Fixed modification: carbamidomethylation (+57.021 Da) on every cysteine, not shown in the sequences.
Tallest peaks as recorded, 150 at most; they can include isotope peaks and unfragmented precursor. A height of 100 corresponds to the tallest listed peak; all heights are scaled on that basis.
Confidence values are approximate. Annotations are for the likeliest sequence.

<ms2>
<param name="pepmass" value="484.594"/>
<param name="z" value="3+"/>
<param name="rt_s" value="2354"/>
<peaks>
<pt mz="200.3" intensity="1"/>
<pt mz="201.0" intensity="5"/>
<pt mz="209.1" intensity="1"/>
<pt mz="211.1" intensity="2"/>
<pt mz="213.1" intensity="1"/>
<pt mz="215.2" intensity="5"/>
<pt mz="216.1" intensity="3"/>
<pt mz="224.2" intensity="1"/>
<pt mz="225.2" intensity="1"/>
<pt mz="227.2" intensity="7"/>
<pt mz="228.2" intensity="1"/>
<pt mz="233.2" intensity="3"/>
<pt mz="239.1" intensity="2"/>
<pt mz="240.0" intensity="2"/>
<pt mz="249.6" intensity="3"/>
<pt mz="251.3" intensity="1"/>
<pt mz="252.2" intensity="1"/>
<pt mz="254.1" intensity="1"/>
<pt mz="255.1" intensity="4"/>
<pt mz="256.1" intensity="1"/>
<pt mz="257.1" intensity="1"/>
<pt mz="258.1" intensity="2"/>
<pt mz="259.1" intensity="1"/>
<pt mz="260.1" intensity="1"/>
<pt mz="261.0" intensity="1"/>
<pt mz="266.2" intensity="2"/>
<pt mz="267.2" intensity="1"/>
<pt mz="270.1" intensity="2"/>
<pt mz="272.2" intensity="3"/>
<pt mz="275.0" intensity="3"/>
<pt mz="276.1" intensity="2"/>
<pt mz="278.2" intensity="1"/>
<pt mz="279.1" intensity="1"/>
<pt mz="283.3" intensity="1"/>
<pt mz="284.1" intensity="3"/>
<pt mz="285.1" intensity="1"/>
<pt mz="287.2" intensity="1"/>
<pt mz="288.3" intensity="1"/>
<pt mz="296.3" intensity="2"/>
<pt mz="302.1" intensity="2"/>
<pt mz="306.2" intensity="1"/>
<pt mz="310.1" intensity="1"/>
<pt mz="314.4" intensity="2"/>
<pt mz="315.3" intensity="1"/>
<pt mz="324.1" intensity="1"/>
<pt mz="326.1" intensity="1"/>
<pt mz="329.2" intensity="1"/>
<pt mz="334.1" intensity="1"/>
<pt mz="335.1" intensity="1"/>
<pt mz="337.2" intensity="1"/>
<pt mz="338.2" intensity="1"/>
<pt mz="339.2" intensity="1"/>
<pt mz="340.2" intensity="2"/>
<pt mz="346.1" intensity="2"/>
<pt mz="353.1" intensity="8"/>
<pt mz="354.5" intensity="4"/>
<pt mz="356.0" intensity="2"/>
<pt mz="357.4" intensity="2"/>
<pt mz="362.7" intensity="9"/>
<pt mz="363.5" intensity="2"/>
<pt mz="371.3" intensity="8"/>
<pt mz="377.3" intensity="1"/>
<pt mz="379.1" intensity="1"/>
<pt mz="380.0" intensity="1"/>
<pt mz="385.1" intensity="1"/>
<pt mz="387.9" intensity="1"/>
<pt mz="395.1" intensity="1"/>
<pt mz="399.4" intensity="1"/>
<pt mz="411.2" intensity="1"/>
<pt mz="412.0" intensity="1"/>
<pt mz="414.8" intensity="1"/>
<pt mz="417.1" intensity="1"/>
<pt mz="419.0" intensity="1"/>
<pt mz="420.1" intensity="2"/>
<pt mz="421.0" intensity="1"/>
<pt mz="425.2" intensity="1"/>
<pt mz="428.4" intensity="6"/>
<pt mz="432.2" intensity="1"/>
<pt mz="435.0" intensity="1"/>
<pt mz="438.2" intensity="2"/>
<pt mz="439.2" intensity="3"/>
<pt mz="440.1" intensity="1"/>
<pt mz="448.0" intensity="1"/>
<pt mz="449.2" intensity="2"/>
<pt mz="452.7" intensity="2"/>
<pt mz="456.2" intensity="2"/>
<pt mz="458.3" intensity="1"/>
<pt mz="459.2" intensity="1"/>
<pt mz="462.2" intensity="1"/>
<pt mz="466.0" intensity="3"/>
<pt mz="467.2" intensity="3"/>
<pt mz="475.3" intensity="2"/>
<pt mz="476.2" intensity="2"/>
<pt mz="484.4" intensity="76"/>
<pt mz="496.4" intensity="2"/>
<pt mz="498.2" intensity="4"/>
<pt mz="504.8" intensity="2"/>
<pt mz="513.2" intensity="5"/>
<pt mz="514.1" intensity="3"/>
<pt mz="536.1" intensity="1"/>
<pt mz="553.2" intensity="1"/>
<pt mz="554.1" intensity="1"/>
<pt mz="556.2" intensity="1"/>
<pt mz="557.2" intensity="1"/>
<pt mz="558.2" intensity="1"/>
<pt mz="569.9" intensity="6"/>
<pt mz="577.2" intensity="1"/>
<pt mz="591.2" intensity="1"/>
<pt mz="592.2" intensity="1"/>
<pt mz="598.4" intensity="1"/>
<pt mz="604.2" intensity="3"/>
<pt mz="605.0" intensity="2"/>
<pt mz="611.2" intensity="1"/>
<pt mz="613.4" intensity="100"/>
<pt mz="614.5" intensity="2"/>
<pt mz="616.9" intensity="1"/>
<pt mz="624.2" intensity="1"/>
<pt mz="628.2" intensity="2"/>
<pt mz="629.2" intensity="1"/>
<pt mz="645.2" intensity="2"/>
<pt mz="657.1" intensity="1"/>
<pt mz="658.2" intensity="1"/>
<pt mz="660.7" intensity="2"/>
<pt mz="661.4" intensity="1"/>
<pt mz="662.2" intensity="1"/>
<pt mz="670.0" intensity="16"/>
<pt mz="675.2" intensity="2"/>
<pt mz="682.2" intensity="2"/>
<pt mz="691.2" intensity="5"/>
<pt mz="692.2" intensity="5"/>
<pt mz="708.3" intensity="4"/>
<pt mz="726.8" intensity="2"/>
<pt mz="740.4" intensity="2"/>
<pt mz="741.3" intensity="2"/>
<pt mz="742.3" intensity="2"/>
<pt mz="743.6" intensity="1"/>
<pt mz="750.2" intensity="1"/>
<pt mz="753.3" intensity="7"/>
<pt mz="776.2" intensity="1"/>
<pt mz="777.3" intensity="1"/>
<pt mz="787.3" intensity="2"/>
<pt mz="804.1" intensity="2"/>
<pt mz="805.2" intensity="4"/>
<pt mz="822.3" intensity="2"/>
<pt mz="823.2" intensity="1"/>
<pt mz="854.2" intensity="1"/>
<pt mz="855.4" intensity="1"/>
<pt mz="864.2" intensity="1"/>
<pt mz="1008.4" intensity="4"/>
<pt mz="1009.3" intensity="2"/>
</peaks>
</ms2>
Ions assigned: b2 227.2 | b3 314.4 | y5^2 362.7 | y3 439.2 | y3+i 440.1 | y7^2 513.2 | y8^2 569.9 | b5 or y9^2 613.4 | y10^2 670.0
Potential peptides:
- LISIWDREYTR	secure
Mods: none | Chemical formula: C66H102N18O19 | Calculated monoisotopic mass: 1450.7569 Da | Backbone bonds with an ion: 6 of 10 | Protein match: Galactose-1-phosphate uridylyltransferase (galT, P39575) | Residues: 19-29 | Protein's organism: Bacillus subtilis | Precursor neutral mass: 1450.760 Da | Residues the ladder does not order: W5-D6, R7-E8, Y9-R11

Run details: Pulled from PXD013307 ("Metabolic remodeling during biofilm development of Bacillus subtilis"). The sample analysed here came from Bacillus subtilis subsp. subtilis NCIB 3610 = ATCC 6051 = DSM 10. The sample: strain: NCIB 3610; material: pellicle biofilm cells; time: 32 h. Proteins were cut into peptides with trypsin. Fragmentation technique: HCD. Expect fragment mass errors of up to 0.5 m/z.